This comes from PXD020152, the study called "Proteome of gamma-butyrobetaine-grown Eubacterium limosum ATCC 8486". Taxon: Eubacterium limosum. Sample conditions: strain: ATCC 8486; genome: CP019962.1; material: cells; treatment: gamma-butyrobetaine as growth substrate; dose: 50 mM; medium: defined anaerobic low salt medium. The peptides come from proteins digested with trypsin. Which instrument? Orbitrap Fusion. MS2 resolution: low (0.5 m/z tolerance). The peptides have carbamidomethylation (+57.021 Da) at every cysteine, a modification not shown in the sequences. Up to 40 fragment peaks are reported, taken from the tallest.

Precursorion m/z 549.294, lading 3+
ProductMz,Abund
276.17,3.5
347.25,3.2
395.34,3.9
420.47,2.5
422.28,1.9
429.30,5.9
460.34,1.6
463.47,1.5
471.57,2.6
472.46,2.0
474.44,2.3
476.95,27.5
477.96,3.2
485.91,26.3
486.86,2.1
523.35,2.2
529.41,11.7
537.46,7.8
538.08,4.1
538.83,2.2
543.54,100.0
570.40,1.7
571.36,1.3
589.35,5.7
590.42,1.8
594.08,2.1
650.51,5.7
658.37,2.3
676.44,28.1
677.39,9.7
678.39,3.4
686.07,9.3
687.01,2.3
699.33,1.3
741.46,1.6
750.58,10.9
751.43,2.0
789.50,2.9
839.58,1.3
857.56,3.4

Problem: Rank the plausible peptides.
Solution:
* KQDVVEGTISELAEK	99%

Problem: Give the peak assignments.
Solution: 276.17 is y2, 347.25 is y3, 395.34 is y7++, 429.30 is b8++, 460.34 is y4, 474.44 is y9++, 476.95 is b9-H2O++, 485.91 is b9++, 529.41 is b10++, 538.83 is y10++, 543.54 is prec-H2O+++, 570.40 is b5, 589.35 is y5, 590.42 is y5 13C, 594.08 is b11++, 650.51 is b12++, 658.37 is y6-H2O, 676.44 is y6, 677.39 is y6 13C, 686.07 is b13++, 750.58 is b14++ or y14-H2O++, 789.50 is y7, 857.56 is b8

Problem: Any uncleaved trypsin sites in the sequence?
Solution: n = 1; after K1.